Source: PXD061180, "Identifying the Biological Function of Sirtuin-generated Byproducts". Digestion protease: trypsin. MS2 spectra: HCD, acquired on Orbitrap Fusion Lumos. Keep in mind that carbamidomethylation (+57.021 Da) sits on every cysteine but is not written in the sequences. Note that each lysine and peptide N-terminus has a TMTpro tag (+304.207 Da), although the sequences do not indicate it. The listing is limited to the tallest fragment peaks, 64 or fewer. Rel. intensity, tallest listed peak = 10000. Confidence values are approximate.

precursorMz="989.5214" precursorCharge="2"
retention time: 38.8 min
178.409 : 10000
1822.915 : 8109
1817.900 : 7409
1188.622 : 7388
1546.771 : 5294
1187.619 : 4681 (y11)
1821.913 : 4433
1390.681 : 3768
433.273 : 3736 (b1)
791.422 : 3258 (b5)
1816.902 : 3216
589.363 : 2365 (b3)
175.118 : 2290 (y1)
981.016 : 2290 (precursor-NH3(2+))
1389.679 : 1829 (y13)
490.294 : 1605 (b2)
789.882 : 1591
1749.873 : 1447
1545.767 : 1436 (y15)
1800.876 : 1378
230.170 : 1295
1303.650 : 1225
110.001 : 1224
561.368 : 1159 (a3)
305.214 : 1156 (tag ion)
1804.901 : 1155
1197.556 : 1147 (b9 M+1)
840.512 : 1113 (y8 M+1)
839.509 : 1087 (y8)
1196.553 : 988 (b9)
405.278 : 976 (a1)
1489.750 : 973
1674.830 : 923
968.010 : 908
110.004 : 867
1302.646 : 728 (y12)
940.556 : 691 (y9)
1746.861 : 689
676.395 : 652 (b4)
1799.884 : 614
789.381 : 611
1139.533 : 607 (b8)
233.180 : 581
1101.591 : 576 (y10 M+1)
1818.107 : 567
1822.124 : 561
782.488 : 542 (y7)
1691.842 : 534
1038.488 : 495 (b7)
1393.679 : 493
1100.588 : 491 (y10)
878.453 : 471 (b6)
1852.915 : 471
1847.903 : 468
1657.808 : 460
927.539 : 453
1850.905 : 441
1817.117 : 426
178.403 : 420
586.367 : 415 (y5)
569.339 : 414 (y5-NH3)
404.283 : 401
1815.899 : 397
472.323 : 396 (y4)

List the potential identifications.
QGVSDSCTGPVNALIR (0.99)

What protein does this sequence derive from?
Signal recognition particle receptor subunit alpha (SRPRA, P08240), residues 19 to 34.

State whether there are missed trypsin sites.
No missed cleavages.